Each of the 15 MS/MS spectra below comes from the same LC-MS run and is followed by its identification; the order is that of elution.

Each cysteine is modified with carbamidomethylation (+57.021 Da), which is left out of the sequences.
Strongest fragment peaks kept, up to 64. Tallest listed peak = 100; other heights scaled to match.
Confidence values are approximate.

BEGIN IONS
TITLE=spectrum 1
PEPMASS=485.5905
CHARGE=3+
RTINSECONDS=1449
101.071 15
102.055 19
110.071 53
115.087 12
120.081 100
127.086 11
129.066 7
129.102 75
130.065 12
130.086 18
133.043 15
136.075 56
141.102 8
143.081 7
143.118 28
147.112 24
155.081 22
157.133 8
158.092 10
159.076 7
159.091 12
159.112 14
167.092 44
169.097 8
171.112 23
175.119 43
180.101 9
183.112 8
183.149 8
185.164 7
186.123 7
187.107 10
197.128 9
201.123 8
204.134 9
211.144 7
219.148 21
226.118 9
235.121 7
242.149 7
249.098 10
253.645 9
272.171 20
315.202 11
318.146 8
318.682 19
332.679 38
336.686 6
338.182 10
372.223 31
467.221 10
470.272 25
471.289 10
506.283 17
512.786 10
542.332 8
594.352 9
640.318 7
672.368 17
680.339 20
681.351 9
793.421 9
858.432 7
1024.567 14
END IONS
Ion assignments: 101.071 = Q immonium; 110.071 = H immonium; 120.081 = F immonium; 129.102 = y(1)-H2O; 130.086 = y(1)-NH3; 133.043 = C(cam) immonium; 147.112 = y(1); 201.123 = y(2)-NH3; 219.148 = a(2); 226.118 = internal GPA; 242.149 = internal AGL; 315.202 = y(3); 372.223 = y(4); 471.289 = y(5); 542.332 = y(6); 640.318 = b(6)
Proposed peptide: FVQHAGLCAVGPAK
P(correct): 90%
Calculated mass: 1453.7500 Da
Protein: GH26 domain-containing protein (PHATRDRAFT_48536, B7G7L3)
Precursor neutral mass: 1453.750 Da

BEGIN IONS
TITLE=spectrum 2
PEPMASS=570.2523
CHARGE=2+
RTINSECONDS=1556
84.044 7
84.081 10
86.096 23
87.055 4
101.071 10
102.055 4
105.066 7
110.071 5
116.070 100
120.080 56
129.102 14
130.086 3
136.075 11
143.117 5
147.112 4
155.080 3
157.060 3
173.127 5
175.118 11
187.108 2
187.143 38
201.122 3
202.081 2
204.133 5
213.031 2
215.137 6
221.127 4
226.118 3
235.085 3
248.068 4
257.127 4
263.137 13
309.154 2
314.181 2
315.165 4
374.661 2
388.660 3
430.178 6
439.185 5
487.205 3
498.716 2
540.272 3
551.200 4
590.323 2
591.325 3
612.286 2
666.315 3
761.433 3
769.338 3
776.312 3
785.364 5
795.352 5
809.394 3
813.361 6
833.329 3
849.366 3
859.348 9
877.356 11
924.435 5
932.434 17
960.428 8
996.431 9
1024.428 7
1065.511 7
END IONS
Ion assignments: 116.070 = y(1); 120.080 = F immonium; 155.080 = internal PG; 226.118 = internal PGA; 248.068 = b(2); 263.137 = y(2); 388.660 = b(7)++; 430.178 = b(8)-H2O++; 439.185 = b(8)++; 487.205 = b(4)-CH4SO; 551.200 = b(4); 776.312 = b(7); 813.361 = b(8)-CH4SO; 849.366 = a(8); 859.348 = b(8)-H2O; 877.356 = b(8); 960.428 = b(9)-CH4SO; 996.431 = a(9); 1024.428 = b(9)
Proposed peptide: SCM(ox)RPGATFP
P(correct): 99%
Calculated mass: 1138.4900 Da
Protein: NAD(P)-binding domain-containing protein (PTTT1_LOCUS31397, A0A8J9SAC1)
Precursor neutral mass: 1138.490 Da

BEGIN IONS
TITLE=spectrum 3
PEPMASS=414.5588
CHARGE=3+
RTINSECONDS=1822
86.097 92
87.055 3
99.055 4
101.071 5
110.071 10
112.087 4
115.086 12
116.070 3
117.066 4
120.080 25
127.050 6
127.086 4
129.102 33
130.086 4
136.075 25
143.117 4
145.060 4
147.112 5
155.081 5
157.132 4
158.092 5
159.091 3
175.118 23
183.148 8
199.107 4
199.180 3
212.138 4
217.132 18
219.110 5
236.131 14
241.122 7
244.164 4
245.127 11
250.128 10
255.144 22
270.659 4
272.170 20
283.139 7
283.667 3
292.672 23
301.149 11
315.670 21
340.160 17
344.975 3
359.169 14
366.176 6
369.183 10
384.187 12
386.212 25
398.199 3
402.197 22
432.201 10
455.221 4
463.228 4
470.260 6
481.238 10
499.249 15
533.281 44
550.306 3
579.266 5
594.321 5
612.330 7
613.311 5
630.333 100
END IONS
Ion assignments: 86.097 = L/I immonium; 87.055 = N immonium; 112.087 = R-NH3 immonium; 120.080 = F immonium; 145.060 = a(2); 158.092 = y(1)-NH3; 175.118 = y(1); 199.107 = internal TP; 217.132 = internal PF-CO; 241.122 = b(5)-H2O++; 245.127 = internal PF; 250.128 = b(5)++; 255.144 = y(2)-NH3; 272.170 = y(2); 283.139 = b(3)-H2O; 301.149 = b(3); 315.670 = y(5)++; 359.169 = internal PFN; 369.183 = y(3)-NH3; 384.187 = b(4)-H2O; 386.212 = y(3); 402.197 = b(4); 481.238 = b(5)-H2O; 499.249 = b(5); 533.281 = y(4); 594.321 = b(6)-H2O; 612.330 = b(6); 613.311 = y(5)-NH3; 630.333 = y(5)
Proposed peptide: GDKTPLPFNPR
P(correct): 99%
Calculated mass: 1240.6564 Da
Protein: Homoserine dehydrogenase (PTTT1_LOCUS54765, A0A8J9TFZ9)
Precursor neutral mass: 1240.655 Da

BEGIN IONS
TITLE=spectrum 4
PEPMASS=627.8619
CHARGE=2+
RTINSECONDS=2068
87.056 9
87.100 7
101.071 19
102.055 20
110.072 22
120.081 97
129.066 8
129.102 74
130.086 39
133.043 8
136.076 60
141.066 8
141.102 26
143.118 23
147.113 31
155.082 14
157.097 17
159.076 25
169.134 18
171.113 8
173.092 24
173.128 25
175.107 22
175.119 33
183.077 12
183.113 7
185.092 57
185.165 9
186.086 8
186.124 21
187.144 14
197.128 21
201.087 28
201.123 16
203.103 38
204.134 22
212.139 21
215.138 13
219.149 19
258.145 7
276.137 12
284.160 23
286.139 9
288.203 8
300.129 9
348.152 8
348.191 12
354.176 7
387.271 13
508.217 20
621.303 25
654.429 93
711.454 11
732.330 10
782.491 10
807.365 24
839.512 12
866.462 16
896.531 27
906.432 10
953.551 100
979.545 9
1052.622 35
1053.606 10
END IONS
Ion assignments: 101.071 = Q immonium; 175.107 = a(2); 175.119 = y(1); 185.092 = b(2)-H2O; 203.103 = b(2); 258.145 = internal TVG; 284.160 = b(3)-H2O; 288.203 = y(2); 300.129 = internal GGGQ; 387.271 = y(3); 654.429 = y(6); 782.491 = y(7); 839.512 = y(8); 896.531 = y(9); 953.551 = y(10); 1052.622 = y(11)
Proposed peptide: TTVGGGQPGIVLR
P(correct): 99%
Calculated mass: 1253.7092 Da
Protein: Plastid lipid-associated protein/fibrillin conserved domain-containing protein (PHATRDRAFT_33731, B7FTP9)
Precursor neutral mass: 1253.709 Da

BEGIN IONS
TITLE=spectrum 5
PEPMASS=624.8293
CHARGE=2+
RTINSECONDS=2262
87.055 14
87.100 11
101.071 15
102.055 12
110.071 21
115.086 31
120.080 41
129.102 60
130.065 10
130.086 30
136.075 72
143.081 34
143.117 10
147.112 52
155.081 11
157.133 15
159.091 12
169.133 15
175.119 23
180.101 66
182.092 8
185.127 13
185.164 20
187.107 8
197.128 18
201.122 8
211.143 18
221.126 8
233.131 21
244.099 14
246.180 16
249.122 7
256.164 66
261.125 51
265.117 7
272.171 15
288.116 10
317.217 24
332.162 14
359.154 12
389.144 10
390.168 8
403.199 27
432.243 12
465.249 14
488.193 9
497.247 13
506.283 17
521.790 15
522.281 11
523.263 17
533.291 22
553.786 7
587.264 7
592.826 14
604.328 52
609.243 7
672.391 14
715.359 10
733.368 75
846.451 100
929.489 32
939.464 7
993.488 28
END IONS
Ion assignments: 102.055 = E immonium; 115.086 = a(2); 129.102 = y(1)-H2O; 130.086 = y(1)-NH3; 143.081 = b(2); 147.112 = y(1); 157.133 = internal AL-CO; 185.127 = internal AL; 233.131 = internal LM(ox)-CO; 246.180 = y(2); 256.164 = b(3); 261.125 = internal LM(ox); 288.116 = internal ATD; 317.217 = y(3); 332.162 = internal ALM(ox); 359.154 = internal ATDA; 390.168 = internal M(ox)LE; 403.199 = b(4); 432.243 = y(4); 465.249 = y(9)-CH4SO++; 497.247 = y(9)++; 521.790 = y(10)-CH4SO++; 533.291 = y(5); 553.786 = y(10)++; 592.826 = precursor-CH4SO++; 604.328 = y(6); 715.359 = y(7)-H2O; 733.368 = y(7); 846.451 = y(8); 929.489 = y(9)-CH4SO; 993.488 = y(9)
Proposed peptide: AALM(ox)LEATDAVK
P(correct): 99%
Calculated mass: 1247.6431 Da
Protein: ATP synthase subunit b (PHATR_43841, B5Y4I1)
Precursor neutral mass: 1247.644 Da

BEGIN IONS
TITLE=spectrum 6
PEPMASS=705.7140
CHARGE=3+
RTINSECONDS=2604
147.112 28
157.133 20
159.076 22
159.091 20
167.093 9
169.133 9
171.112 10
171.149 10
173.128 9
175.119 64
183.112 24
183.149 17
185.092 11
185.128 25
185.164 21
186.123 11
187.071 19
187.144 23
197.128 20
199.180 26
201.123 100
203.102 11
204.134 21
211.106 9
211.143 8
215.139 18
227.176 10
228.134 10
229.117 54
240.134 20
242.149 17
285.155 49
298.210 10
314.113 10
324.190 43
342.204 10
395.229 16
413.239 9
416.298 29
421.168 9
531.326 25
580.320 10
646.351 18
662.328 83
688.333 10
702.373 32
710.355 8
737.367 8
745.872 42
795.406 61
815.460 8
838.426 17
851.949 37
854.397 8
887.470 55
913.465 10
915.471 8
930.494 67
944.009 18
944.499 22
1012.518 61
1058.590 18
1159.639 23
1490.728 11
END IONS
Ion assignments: 157.133 = internal LA-CO; 175.119 = y(1); 185.128 = internal LA; 186.123 = internal KG; 201.123 = a(2); 211.106 = b(2)-H2O; 228.134 = internal NI; 229.117 = b(2); 285.155 = internal GNI; 298.210 = internal LAL; 324.190 = b(3)-H2O; 342.204 = b(3); 395.229 = b(4)-H2O; 413.239 = b(4); 416.298 = y(3); 531.326 = y(4); 580.320 = y(10)++; 646.351 = y(5); 737.367 = y(13)-NH3++; 745.872 = y(13)++; 795.406 = y(14)++; 851.949 = y(15)++; 887.470 = y(16)++; 913.465 = y(8)-NH3; 930.494 = y(8); 944.009 = y(17)++; 1058.590 = y(9); 1159.639 = y(10); 1490.728 = y(13)
Proposed peptide: EVLALVSDETKGNIDDKIR
P(correct): 99%
Calculated mass: 2114.1219 Da
Protein: Sec1-like protein (PTTT1_LOCUS5415, A0A8J9SEQ2)
Precursor neutral mass: 2114.120 Da

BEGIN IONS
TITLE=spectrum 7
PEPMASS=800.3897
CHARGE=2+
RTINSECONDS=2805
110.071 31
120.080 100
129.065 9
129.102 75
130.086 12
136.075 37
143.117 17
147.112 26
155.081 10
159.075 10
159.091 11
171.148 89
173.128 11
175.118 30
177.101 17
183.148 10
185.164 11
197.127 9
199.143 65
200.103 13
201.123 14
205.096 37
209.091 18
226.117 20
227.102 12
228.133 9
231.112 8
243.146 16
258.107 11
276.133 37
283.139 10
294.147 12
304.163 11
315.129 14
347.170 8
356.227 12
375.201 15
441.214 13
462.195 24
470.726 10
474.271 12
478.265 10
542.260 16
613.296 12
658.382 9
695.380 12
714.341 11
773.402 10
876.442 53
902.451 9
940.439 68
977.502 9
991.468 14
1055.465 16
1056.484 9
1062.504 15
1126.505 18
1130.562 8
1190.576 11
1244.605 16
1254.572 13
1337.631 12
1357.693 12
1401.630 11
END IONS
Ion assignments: 120.080 = F immonium; 129.102 = y(1)-H2O; 130.086 = y(1)-NH3; 147.112 = y(1); 171.148 = a(2); 199.143 = b(2); 200.103 = internal GAA; 258.107 = internal AAD; 276.133 = internal FGA; 294.147 = y(2); 304.163 = internal VFG; 315.129 = internal GAAD; 347.170 = internal FGAA; 375.201 = internal VFGA; 441.214 = y(3); 470.726 = y(8)++; 474.271 = b(5); 478.265 = y(4)-CH4SO; 542.260 = y(4); 613.296 = y(5); 714.341 = y(6); 876.442 = y(8)-CH4SO; 940.439 = y(8); 991.468 = y(9)-CH4SO; 1055.465 = y(9); 1062.504 = y(10)-CH4SO; 1126.505 = y(10); 1254.572 = y(12); 1337.631 = y(13)-CH4SO; 1401.630 = y(13)
Proposed peptide: VVFGAADPETATFM(ox)K
P(correct): 99%
Calculated mass: 1598.7650 Da
Protein: Uncharacterized protein (PTTT1_LOCUS12726, A0A8J9S1X8)
Precursor neutral mass: 1598.765 Da
Likely co-fragmented peptide: NKLNDLEDALQQAK, charge 2, m/z 800.42; its peaks: 243.146 = b(2); 356.227 = b(3); 658.382 = y(6); 902.451 = y(8); 1130.562 = y(10); 1244.605 = y(11); 1357.693 = y(12)

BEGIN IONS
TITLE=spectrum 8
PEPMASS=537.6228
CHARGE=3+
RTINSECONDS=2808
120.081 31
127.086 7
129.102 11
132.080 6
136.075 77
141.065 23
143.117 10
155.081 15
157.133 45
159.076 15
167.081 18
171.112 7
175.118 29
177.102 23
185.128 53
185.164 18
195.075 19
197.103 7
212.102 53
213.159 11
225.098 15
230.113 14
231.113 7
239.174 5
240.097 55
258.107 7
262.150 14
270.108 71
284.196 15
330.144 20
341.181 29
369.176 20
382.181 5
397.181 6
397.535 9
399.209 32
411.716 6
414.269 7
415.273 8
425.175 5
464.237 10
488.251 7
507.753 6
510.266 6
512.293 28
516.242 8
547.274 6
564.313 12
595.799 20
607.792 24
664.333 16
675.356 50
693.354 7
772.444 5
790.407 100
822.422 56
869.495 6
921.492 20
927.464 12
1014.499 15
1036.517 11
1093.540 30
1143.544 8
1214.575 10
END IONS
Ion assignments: 120.081 = F immonium; 157.133 = a(2); 175.118 = y(1); 185.128 = b(2); 284.196 = b(3); 425.175 = internal AESH; 464.237 = y(7)++; 507.753 = y(8)++; 564.313 = y(4); 607.792 = y(10)++; 664.333 = y(11)++; 693.354 = y(5); 790.407 = y(6); 927.464 = y(7); 1014.499 = y(8); 1143.544 = y(9); 1214.575 = y(10)
Proposed peptide: LAVLAESHPELFER
P(correct): 99%
Calculated mass: 1609.8464 Da
Protein: Helicase ATP-binding domain-containing protein (PTTT1_LOCUS40659, A0A8J9X5G1)
Precursor neutral mass: 1609.847 Da

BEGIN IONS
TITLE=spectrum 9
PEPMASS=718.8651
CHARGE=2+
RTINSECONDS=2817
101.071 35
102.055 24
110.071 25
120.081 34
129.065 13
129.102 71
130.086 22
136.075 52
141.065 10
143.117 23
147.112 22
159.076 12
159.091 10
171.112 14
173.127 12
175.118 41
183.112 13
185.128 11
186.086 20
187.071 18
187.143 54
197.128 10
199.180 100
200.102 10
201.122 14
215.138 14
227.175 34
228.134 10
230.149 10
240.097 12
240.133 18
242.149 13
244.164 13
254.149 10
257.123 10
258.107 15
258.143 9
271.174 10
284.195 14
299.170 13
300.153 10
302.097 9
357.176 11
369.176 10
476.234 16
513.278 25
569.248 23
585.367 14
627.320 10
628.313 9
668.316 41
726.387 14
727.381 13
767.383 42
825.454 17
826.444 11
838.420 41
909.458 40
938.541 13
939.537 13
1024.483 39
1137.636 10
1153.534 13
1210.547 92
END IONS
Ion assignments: 102.055 = E immonium; 136.075 = Y immonium; 143.117 = internal LG-CO; 159.076 = internal GE-CO; 171.112 = internal LG; 175.118 = y(1); 187.071 = internal GE; 199.180 = a(2); 227.175 = b(2); 242.149 = internal AAV; 258.107 = internal DAA; 284.195 = b(3); 300.153 = internal LGE; 302.097 = internal GED; 357.176 = internal DAAV; 569.248 = y(4); 668.316 = y(5); 767.383 = y(6); 838.420 = y(7); 909.458 = y(8); 1024.483 = y(9); 1153.534 = y(10); 1210.547 = y(11)
Proposed peptide: LLGEDAAVVCYAR
P(correct): 99%
Calculated mass: 1435.7129 Da
Protein: Calcium/calmodulin-dependent protein kinase II association-domain domain-containing protein (PTTT1_LOCUS13650, A0A8J9X0W7)
Precursor neutral mass: 1435.716 Da
Likely co-fragmented peptide: GGALAQLVVNGPSPR, charge 2, m/z 718.40; its peaks: 186.086 = b(3); 299.170 = b(4); 513.278 = y(5); 627.320 = y(6); 726.387 = y(7); 825.454 = y(8); 938.541 = y(9); 1137.636 = y(11)

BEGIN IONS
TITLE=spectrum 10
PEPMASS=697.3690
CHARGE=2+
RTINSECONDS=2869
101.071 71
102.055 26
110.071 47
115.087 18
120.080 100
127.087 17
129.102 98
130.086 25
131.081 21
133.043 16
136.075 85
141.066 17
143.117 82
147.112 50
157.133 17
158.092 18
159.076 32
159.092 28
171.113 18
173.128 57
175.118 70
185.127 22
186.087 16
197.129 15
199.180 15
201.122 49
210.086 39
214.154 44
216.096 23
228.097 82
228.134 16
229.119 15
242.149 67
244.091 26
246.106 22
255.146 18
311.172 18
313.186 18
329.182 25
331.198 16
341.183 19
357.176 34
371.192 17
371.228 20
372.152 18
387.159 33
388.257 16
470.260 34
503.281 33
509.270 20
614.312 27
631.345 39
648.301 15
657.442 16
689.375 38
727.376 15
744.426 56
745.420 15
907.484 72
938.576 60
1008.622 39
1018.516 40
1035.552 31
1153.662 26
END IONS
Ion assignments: 101.071 = Q immonium; 129.102 = y(1)-H2O; 130.086 = y(1)-NH3; 131.081 = a(2); 136.075 = Y immonium; 141.066 = b(2)-H2O; 147.112 = y(1); 159.076 = b(2); 228.097 = b(3)-H2O; 246.106 = b(3); 311.172 = internal SLQ-H2O; 329.182 = internal SLQ; 341.183 = b(4)-H2O; 357.176 = internal IQD; 371.228 = y(3)-NH3; 372.152 = internal QDQ; 388.257 = y(3); 503.281 = y(4); 509.270 = y(8)-H2O++; 614.312 = y(5)-NH3; 631.345 = y(5); 744.426 = y(6); 907.484 = y(7); 1018.516 = y(8)-NH3; 1035.552 = y(8)
Proposed peptide: ASSLQYIQDQLK
P(correct): 99%
Calculated mass: 1392.7249 Da
Protein: Golgi apparatus membrane protein TVP23 homolog (PHATRDRAFT_6254, B7FU14)
Precursor neutral mass: 1392.723 Da

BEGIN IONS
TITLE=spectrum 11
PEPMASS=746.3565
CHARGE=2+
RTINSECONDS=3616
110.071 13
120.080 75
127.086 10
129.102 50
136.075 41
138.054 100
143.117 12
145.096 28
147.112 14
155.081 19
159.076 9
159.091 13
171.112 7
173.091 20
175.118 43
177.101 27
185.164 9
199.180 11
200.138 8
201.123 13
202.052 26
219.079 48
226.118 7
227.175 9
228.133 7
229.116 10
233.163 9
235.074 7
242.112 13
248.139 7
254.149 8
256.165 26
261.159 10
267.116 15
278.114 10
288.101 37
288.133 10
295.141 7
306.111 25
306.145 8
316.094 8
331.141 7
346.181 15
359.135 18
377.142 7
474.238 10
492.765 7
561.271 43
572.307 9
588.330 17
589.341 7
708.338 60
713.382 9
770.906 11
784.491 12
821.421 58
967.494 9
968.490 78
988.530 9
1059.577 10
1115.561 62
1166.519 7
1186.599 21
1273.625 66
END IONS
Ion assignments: 120.080 = F immonium; 155.081 = b(2)-CH4SO; 159.076 = internal SA; 175.118 = y(1); 219.079 = b(2); 233.163 = internal FL-CO; 235.074 = internal M(ox)S; 242.112 = b(3)-CH4SO; 261.159 = internal FL; 278.114 = a(3); 288.101 = b(3)-H2O; 288.133 = internal SAF-H2O; 295.141 = internal FF; 306.111 = b(3); 306.145 = internal SAF; 346.181 = y(3); 359.135 = b(4)-H2O; 474.238 = y(4); 561.271 = y(5); 708.338 = y(6); 821.421 = y(7); 968.490 = y(8); 1115.561 = y(9); 1186.599 = y(10); 1273.625 = y(11)
Proposed peptide: AM(ox)SAFFLFSQGNR
P(correct): 99%
Calculated mass: 1490.6976 Da
Protein: HMG box domain-containing protein (PTTT1_LOCUS4181, A0A8J9X166)
Precursor neutral mass: 1490.698 Da

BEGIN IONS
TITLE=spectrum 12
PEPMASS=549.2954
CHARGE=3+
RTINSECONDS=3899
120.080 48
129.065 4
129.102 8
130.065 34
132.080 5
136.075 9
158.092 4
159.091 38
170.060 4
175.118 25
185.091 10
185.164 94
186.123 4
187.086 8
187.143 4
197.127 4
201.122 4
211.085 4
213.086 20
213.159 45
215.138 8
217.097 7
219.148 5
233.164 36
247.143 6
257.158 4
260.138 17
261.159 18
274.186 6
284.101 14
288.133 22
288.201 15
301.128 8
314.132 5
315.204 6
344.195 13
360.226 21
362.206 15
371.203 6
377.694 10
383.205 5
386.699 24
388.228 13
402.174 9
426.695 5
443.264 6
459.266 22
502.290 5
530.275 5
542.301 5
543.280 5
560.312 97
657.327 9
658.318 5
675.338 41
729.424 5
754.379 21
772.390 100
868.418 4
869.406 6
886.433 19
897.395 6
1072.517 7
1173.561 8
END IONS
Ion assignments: 120.080 = F immonium; 158.092 = y(1)-NH3; 159.091 = W immonium; 175.118 = y(1); 185.091 = internal PD-CO; 185.164 = a(2); 187.143 = internal IT-CO; 197.127 = internal IT-H2O; 213.086 = internal PD; 213.159 = b(2); 215.138 = internal IT; 219.148 = internal VF-CO; 233.164 = internal FI-CO; 247.143 = internal VF; 257.158 = y(2)-NH3; 260.138 = internal TW-CO; 261.159 = internal FI; 274.186 = y(2); 288.133 = internal TW; 301.128 = internal WN; 314.132 = internal PDT; 344.195 = internal FIT-H2O; 360.226 = b(3); 362.206 = internal FIT; 371.203 = y(3)-NH3; 377.694 = y(7)-H2O++; 386.699 = y(7)++; 388.228 = y(3); 402.174 = internal TWN; 459.266 = y(4); 542.301 = y(5)-H2O; 560.312 = y(5); 657.327 = y(6)-H2O; 658.318 = y(6)-NH3; 675.338 = y(6); 754.379 = y(7)-H2O; 772.390 = y(7); 868.418 = y(8)-H2O; 869.406 = y(8)-NH3; 886.433 = y(8); 1072.517 = y(9); 1173.561 = y(10)
Proposed peptide: LVFITWNPDTANVR
P(correct): 99%
Calculated mass: 1644.8624 Da
Protein: ADF-H domain-containing protein (PTTT1_LOCUS20710, A0A8J9S638)
Precursor neutral mass: 1644.864 Da

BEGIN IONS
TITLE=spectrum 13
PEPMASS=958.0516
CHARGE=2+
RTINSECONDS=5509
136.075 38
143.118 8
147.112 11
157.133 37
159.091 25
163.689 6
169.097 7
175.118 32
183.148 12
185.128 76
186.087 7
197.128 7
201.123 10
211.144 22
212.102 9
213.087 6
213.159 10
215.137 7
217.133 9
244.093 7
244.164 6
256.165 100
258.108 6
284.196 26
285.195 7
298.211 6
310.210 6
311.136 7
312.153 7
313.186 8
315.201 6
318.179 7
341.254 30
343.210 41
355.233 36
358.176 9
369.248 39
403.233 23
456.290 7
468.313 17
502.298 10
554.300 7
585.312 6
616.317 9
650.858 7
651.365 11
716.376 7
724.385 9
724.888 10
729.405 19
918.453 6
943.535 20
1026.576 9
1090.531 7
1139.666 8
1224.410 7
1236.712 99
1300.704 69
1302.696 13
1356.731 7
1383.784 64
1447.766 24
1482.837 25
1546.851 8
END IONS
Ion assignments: 157.133 = a(2); 169.097 = internal PA; 175.118 = y(1); 183.148 = internal PL-CO; 185.128 = b(2); 197.128 = internal TL-H2O; 211.144 = internal PL; 213.159 = internal IV; 215.137 = internal TL; 256.165 = b(3); 284.196 = internal AIV; 298.211 = internal IAI; 341.254 = a(4); 343.210 = y(3); 358.176 = internal PLM(ox); 369.248 = b(4); 456.290 = y(4); 468.313 = b(5); 616.317 = y(5); 650.858 = y(11)++; 651.365 = y(11)++ 13C; 724.385 = y(12)++; 724.888 = y(12)++ 13C; 729.405 = y(6); 943.535 = y(8); 1026.576 = y(9)-CH4SO; 1236.712 = y(11)-CH4SO; 1300.704 = y(11); 1383.784 = y(12)-CH4SO; 1447.766 = y(12); 1482.837 = y(13)-CH4SO; 1546.851 = y(13)
Proposed peptide: AIAIVFPLM(ox)TLLCIPAR
P(correct): 99%
Calculated mass: 1914.0835 Da
Protein: Solute carrier protein 4 family (ptSLC4-1, L8B0B5)
Precursor neutral mass: 1914.089 Da

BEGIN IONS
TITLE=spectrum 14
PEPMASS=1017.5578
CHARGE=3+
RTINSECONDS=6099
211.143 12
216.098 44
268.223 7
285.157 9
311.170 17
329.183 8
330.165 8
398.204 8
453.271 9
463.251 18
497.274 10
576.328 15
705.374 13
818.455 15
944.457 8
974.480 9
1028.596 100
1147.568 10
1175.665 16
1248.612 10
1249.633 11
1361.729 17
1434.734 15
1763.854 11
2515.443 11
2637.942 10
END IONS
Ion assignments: 211.143 = internal PI; 216.098 = b(2); 311.170 = b(3)-H2O; 329.183 = b(3); 330.165 = internal LTD; 398.204 = b(4)-H2O; 453.271 = internal PILE; 463.251 = y(5); 497.274 = b(5)-H2O; 576.328 = y(6); 705.374 = y(7); 818.455 = y(8); 1028.596 = y(10); 1175.665 = y(11); 1361.729 = y(25)++
Proposed peptide: NTISVTGNVLRDYLTDLFPILELGTSAK
P(correct): 90%
Calculated mass: 3049.6336 Da
Protein: Isocitrate dehydrogenase (NADP(+)) (PHATRDRAFT_45017, B7FVA8)
Precursor neutral mass: 3049.652 Da

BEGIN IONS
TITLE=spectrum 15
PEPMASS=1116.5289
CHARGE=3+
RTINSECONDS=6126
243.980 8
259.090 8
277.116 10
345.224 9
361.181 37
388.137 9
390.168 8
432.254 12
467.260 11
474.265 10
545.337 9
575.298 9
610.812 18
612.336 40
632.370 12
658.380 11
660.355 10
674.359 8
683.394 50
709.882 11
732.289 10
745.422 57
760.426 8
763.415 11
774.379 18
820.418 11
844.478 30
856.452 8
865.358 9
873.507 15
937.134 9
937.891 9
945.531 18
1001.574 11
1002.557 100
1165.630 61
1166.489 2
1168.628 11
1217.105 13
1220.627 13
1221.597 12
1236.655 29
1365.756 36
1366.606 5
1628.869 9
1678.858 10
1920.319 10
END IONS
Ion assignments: 259.090 = internal EE; 277.116 = internal FE; 361.181 = y(3); 474.265 = y(4); 612.336 = b(5); 658.380 = y(6); 674.359 = y(13)-H2O++; 745.422 = y(7); 844.478 = y(8); 856.452 = b(7); 945.531 = y(9); 1002.557 = y(10); 1165.630 = y(11); 1236.655 = y(12)
Proposed peptide: LLEQQPFADADDSFFEEEAYGTVSALLGER
P(correct): 90%
Calculated mass: 3346.5517 Da
Protein: Uncharacterized protein (PTTT1_LOCUS4920, A0A8J9SYN3)
Precursor neutral mass: 3346.565 Da

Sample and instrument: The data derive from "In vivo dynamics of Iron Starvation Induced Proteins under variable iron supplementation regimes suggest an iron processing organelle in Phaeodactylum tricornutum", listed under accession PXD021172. Origin (species): Phaeodactylum tricornutum. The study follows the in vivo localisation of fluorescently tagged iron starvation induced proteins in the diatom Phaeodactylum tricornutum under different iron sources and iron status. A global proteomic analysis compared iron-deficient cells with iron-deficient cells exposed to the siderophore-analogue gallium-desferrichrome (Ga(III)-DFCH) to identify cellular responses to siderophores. The digestion used trypsin. Tandem mass spectra were obtained on Q Exactive Plus.